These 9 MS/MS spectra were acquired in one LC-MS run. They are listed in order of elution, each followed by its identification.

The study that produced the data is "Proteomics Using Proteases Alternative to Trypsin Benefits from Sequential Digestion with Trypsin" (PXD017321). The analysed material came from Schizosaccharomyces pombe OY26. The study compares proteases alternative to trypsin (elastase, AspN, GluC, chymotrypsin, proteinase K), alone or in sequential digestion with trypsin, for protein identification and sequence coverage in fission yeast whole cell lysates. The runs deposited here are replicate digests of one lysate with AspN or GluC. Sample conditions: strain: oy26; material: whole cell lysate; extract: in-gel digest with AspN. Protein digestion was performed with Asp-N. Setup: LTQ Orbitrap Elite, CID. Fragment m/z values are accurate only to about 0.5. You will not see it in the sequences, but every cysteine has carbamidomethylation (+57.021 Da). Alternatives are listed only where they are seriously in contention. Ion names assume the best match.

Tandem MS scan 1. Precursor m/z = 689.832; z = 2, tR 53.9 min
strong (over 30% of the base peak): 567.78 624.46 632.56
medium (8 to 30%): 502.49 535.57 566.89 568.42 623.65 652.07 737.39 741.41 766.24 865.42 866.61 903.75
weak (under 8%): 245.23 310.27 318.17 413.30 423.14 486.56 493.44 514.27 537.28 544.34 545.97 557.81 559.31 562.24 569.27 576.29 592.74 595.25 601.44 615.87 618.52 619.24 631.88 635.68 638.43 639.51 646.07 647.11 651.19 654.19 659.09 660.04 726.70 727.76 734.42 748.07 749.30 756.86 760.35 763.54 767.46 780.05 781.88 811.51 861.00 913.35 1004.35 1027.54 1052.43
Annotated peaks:
* 310.27 = y2 +CM
* 537.28 = y4 +AR
* 638.43 = y5 +T
* 766.24 = y6 +Q
* 865.42 = y7 +V
* 567.78 = y9^2+ +LR
* 632.56 = y10^2+ +E
* 245.23 = b2 +DE
* 514.27 = b4 +LR
* 741.41 = b6 +VQ
* 913.35 = b8 +TA
* 535.57 = b9^2+ +R
* 502.49 = y8-H2O^2+
* 595.25 = b5-H2O
* 866.61 = y7 isotope
Sequences that fit:
1) DELRVQTARCM - 0.99
Calculated mass: 1377.6493 Da
Precursor neutral mass: 1377.649 Da

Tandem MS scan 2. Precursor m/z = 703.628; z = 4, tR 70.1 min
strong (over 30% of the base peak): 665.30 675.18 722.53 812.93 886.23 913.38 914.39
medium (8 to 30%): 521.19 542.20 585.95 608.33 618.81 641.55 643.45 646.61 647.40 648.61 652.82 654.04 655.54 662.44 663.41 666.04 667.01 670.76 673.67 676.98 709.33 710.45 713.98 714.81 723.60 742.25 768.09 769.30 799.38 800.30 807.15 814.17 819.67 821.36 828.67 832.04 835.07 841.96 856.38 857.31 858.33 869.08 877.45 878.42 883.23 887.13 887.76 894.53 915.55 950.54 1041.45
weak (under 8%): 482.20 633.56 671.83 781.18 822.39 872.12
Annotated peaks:
* 608.33 = y5
* 709.33 = y6 +T
* 856.38 = y7 +F
* 913.38 = y8 +G
* 1041.45 = y9 +K
* 835.07 = y15^2+
* 665.30 = b11^2+
* 722.53 = b12^2+ +N
* 482.20 = b12^3+
* 821.36 = b14^2+ +PT
* 886.23 = b15^2+ +E
* 857.31 = y7 isotope
* 914.39 = y8 isotope
Sequences that fit:
1) DRFLRKITIGENPTEKGFTRQTGF - 0.90
Calculated mass: 2810.4828 Da
Precursor neutral mass: 2810.483 Da

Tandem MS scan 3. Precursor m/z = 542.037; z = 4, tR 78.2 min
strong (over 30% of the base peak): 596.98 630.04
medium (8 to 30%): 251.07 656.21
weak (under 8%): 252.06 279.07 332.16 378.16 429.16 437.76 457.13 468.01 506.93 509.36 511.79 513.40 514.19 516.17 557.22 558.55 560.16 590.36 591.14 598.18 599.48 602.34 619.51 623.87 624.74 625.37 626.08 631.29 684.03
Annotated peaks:
* 557.22 = y5
* 656.21 = y12^2+
* 437.76 = y12^3+
* 558.55 = y15^3+ +SFK
* 596.98 = y16^3+ +D
* 630.04 = y17^3+ +V
* 279.07 = b2 +DY
* 251.07 = a2
Sequences that fit:
1) DYVDSFKPTNTVIKPLGDR - 0.90
Calculated mass: 2164.1164 Da
Precursor neutral mass: 2164.119 Da

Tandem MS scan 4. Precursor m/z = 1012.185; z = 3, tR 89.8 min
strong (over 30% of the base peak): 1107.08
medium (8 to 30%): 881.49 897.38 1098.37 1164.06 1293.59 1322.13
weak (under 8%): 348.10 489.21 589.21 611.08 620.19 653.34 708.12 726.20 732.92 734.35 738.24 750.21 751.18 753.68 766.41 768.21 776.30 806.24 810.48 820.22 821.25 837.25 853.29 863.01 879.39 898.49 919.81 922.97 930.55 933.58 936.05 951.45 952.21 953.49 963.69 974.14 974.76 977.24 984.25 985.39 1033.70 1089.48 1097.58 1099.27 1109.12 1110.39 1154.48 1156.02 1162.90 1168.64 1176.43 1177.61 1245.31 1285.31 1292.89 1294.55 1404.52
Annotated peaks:
* 922.97 = y16^2+
* 951.45 = y17^2+ +G
* 1107.08 = y20^2+ +PNV
* 738.24 = y20^3+
* 1293.59 = y23^2+ +PYL
* 1097.58 = y20-H2O^2+
* 1098.37 = y20-NH3^2+
* 806.24 = b7-NH3
* 881.49 = y24^3+ or b24-H2O^3+
Sequences that fit:
1) DNYGPYLPNVGPKISGADRVLRYNNIE - 0.90
Calculated mass: 3033.5308 Da
Precursor neutral mass: 3033.533 Da

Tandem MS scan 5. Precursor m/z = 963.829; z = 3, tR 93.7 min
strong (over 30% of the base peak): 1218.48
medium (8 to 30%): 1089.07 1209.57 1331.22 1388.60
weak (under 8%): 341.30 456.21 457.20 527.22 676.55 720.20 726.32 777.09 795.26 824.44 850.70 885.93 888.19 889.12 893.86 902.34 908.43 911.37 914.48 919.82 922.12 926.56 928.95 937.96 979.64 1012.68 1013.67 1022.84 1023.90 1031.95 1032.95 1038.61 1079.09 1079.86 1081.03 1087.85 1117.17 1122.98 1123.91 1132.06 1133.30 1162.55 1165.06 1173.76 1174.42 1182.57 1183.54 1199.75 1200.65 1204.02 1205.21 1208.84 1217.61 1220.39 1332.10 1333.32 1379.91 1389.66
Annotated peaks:
* 456.21 = y4
* 888.19 = b16^2+
* 1217.61 = b23^2+
* 1388.60 = y26-NH3^2+
* 1209.57 = b23-NH3^2+
* 457.20 = y4 isotope
Sequences that fit:
1) PEQLVLRATLEGHSGWVTSLSTAPENP - 0.90
Calculated mass: 2888.4668 Da
Precursor neutral mass: 2888.465 Da

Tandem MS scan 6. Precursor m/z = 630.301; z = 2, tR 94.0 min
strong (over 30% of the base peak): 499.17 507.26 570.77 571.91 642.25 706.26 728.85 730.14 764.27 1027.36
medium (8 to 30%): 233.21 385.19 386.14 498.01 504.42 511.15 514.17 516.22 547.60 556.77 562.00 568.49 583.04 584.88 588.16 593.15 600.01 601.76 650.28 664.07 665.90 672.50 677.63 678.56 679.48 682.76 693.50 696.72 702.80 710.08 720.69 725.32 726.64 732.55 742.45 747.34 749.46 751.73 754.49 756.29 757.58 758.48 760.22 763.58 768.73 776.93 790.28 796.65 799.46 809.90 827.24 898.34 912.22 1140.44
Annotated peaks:
* 233.21 = y2 +IT
* 511.15 = b5
* 642.25 = b6 +M
* 756.29 = b7 +N
* 827.24 = b8 +A
* 898.34 = b9 +A
* 1027.36 = b10 +E
* 1140.44 = b11 +I
Sequences that fit:
1) DLPNAMNAAEIT - 0.99
Calculated mass: 1258.5864 Da
Precursor neutral mass: 1258.587 Da

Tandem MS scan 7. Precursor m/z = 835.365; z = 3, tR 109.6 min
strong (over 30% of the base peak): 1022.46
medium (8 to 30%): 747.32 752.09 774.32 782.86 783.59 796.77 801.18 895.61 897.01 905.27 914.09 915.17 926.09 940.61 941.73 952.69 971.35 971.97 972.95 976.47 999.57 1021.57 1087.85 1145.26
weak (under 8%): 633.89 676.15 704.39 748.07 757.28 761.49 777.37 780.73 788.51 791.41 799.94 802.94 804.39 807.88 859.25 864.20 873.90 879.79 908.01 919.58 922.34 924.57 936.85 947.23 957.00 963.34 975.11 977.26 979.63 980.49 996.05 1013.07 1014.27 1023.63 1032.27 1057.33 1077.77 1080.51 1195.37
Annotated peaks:
* 752.09 = y7
* 1080.51 = y10 +TNL
* 633.89 = y11^2+ +W
* 747.32 = y13^2+ +NL
* 782.86 = y14^2+ +A
* 914.09 = y16^2+ +YV
* 971.35 = y17^2+ +D
* 1022.46 = y18^2+ +T
* 1087.85 = y19^2+ +M
Sequences that fit:
1) DTNMTDYVANLWTNLHGGHTDE - 0.99
Calculated mass: 2503.0710 Da
Precursor neutral mass: 2503.073 Da

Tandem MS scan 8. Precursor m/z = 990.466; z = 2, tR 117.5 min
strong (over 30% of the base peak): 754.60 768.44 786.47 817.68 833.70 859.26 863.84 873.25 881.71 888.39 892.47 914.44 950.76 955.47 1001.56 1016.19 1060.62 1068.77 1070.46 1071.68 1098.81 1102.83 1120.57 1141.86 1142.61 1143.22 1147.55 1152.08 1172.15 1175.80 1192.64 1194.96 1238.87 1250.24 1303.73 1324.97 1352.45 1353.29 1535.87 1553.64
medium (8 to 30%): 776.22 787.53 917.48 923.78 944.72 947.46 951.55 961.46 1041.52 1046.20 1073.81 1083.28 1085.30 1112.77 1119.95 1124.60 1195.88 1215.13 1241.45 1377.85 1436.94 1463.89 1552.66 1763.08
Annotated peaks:
* 892.47 = y8
* 1552.66 = y14
* 888.39 = b8
* 1001.56 = b9 +I
* 1175.80 = b11 +SS
* 1377.85 = b13 +SD
* 961.46 = y9-H2O
Sequences that fit:
1) DLAQPYEAISSSDPTWTV - 0.90
Calculated mass: 1978.9160 Da
Precursor neutral mass: 1978.917 Da

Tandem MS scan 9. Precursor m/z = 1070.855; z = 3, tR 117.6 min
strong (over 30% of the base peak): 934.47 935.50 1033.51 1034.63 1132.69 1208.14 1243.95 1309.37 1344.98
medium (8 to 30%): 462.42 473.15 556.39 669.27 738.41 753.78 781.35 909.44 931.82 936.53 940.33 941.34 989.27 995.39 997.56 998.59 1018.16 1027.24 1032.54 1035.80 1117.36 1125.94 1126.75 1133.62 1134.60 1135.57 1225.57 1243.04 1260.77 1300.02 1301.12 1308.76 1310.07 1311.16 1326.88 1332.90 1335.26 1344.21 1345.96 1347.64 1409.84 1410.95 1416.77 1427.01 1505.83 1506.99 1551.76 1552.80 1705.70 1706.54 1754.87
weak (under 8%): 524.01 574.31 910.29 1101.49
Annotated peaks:
* 462.42 = y4
* 738.41 = y6 +FE
* 934.47 = y8 +PV
* 1033.51 = y9 +V
* 1132.69 = y10 +V
* 1260.77 = y11 +K
* 1347.64 = y12 +S
* 1505.83 = y14 +GT
* 997.56 = y18^2+
* 1125.94 = y20^2+ +EK
* 1243.04 = y22^2+ +AY
* 1308.76 = y23^2+ +M
* 1344.21 = y24^2+ +A
* 1409.84 = y25^2+ +M
* 940.33 = y25^3+
* 1032.54 = y27^3+ +NY
* 524.01 = b4
* 1705.70 = b14
* 574.31 = y5-NH3
* 1335.26 = y24-H2O^2+
* 1416.77 = b25-H2O^2+
* 753.78 = y14^2+ or b20-H2O^3+
* 935.50 = y8 isotope
* 1034.63 = y9 isotope
* 1133.62 = y10 isotope
* 1506.99 = y14 isotope
Sequences that fit:
1) DNYMAMAYEKLMEDGTSKVVPVFETITK - 0.99
Calculated mass: 3209.5335 Da
Precursor neutral mass: 3209.543 Da